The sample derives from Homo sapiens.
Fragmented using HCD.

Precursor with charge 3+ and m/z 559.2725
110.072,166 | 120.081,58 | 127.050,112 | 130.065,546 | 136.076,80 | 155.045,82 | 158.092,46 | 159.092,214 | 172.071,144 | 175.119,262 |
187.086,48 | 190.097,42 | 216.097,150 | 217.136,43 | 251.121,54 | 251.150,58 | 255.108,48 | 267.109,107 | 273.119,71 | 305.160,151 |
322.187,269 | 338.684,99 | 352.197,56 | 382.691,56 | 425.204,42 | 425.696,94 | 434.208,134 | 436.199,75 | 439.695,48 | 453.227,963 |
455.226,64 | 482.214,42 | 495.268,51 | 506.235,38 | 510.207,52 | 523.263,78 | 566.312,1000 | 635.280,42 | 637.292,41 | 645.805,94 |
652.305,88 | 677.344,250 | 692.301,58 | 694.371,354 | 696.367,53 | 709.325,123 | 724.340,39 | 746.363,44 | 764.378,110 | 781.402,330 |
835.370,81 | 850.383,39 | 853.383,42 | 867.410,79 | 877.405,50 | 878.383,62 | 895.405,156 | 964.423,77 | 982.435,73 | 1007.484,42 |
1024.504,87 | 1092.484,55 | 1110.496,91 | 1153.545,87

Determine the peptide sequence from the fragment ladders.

With m/z 559.2725 and charge 3+, the precursor has a neutral mass of 1674.796 Da.

With water plus a proton (19.018) as the starting point, the y ladder from the C-terminus reads:
y1 175.119: +156.101 = R
y2 322.187: +147.068 = F
y3 453.227: +131.040 = M
y4 566.312: +113.085 = L/I
y5 694.371: +128.059 = Q
y6 781.402: +87.031 = S
y8 1024.504: +243.102 = a gap that fits D + K, or D + Q, or E + N, or G + W (order open)
y9 1153.545: +129.041 = E
The whole peptide (MH+) lies 522.26 above the last y ion, matching a gap of unknown composition

b ladder (N-terminus first), start = proton (1.007):
b2 172.071: +171.064 = a gap that fits G + N (order open)
b3 273.119: +101.048 = T
b5 523.263: +250.144 = a gap that fits H + L/I (order open)
b6 652.305: +129.042 = E
b7 709.325: +57.020 = G
b8 895.405: +186.080 = W
b9 982.435: +87.030 = S
b10 1110.496: +128.061 = Q

That gives [gap 171.064]T[gap 250.144]EGWSQLMFR; these steps do not settle the rest. L is written for L/I.

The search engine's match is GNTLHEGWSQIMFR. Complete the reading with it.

- GN: calculated 171.064, observed 171.064
- LH: calculated 250.143, observed 250.144
The whole peptide comes to 1674.794 Da, against 1674.796 measured.

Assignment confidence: 0.99
Peak annotations: imm H (110.072); imm F (120.081); b2-NH3 (155.045); y1-NH3 (158.092); imm W (159.092); b2 (172.071); y1 (175.119); NT internal (216.097); LH internal (251.150); b3-H2O (255.108); HE internal (267.109); b3 (273.119); y2-NH3 (305.160); y2 (322.187); TLH internal (352.197); y6-NH3 2+ (382.691); y3-NH3 (436.199); b8-NH3 2+ (439.695); y3 (453.227); a5 (495.268); b5-NH3 (506.235); HEGW internal (510.207); b5 (523.263); y4 (566.312); b6-NH3 (635.280); y10-NH3 2+ (637.292); y10 2+ (645.805); b6 (652.305); y5-NH3 (677.344); b7-NH3 (692.301); y5 (694.371); b7 (709.325); y6-NH3 (764.378); y6 (781.402); a8 (867.410); b8-NH3 (878.383); b8 (895.405); b9-H2O (964.423); b9 (982.435); y8-NH3 (1007.484); y8 (1024.504); b10-H2O (1092.484); b10 (1110.496); y9 (1153.545)